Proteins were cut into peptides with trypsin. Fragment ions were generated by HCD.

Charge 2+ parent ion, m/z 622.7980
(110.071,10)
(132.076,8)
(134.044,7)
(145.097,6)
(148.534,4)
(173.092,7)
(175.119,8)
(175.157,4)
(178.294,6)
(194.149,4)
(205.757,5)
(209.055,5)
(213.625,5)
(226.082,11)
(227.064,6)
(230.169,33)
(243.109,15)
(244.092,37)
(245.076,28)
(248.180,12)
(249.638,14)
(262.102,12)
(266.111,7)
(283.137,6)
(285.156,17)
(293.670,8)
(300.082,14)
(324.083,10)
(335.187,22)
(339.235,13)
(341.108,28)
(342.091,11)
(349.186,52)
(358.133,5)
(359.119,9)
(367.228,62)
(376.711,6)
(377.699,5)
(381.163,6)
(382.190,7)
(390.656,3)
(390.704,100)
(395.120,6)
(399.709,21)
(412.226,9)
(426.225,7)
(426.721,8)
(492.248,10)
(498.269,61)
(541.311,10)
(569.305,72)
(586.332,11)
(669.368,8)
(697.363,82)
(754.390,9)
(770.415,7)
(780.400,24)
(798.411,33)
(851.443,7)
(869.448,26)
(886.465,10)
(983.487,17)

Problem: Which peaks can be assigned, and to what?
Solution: y1 +D (134.04), y2 +Q (262.10), b1 +(tmt)-H (367.23), b2 +M (498.27), b3 +A (569.31), b4 +Q (697.36), b4²⁺ (349.19), b5 +T (798.41), b5²⁺ (399.71), b6 +A (869.45), b7 +N (983.49), b7²⁺ (492.25), y2-H2O (244.09), y2-NH3 (245.08), y3-H2O (358.13), y3-NH3 (359.12), b5-H2O (780.40), b5-H2O²⁺ (390.70), b6-H2O (851.44), b6-H2O²⁺ (426.23), a1 (339.24), a3 (541.31), a4 (669.37), a5 (770.42), internal TA-CO (145.10), internal TA (173.09), internal NQ (243.11), imm. H (110.07), cleaved tag (230.17)

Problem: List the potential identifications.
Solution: (tmt)-HMAQTANQD [99%]

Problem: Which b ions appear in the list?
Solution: b1, b2, b3, b4, b5, b6 and b7.

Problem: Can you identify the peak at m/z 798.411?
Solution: Assignment for m/z 798.411: b5, i.e. the first 5 residues (HMAQT), charge 1+.